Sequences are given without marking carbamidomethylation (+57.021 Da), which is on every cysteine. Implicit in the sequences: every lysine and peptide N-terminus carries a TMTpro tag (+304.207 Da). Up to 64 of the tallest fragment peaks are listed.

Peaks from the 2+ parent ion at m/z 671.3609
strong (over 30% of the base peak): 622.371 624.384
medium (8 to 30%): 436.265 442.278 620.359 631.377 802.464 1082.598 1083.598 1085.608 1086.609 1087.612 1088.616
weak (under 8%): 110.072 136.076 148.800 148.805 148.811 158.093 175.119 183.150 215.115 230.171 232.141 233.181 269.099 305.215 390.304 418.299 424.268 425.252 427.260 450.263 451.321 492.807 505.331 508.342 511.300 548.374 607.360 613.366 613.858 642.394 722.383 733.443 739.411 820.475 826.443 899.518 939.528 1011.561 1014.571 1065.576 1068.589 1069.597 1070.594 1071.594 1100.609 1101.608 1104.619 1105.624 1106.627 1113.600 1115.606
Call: LSDIS[Phospho]PIGR
Estimated confidence: near certain, 99%
Molecular formula: C49[13C]7H98N13[15N]2O20P
Calculated monoisotopic mass: 1340.7026 Da
Share of listed intensity explained: 53%
Source protein: Kinesin-like protein KIF1B (Kif1b, Q60575)
Order taken from the database: P6-I7
Fragment matches:
158.093  y1-NH3
175.119  y1
215.115  y2-NH3
232.141  y2
305.215  cleaved tag
390.304  a1
418.299  b1
424.268  y4-H2O
425.252  y4-NH3
442.278  y4
505.331  b2
511.300  y5-H3PO4
620.359  b3
622.371  p-H3PO4(2+)
624.384  y6-H3PO4
733.443  b4
739.411  y7-H3PO4
802.464  b5-H3PO4
826.443  y8-H3PO4
899.518  b6-H3PO4

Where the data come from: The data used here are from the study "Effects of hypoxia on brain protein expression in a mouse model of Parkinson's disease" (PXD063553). Species sampled: Mus musculus. The digestion used trypsin. Fragmentation | HCD.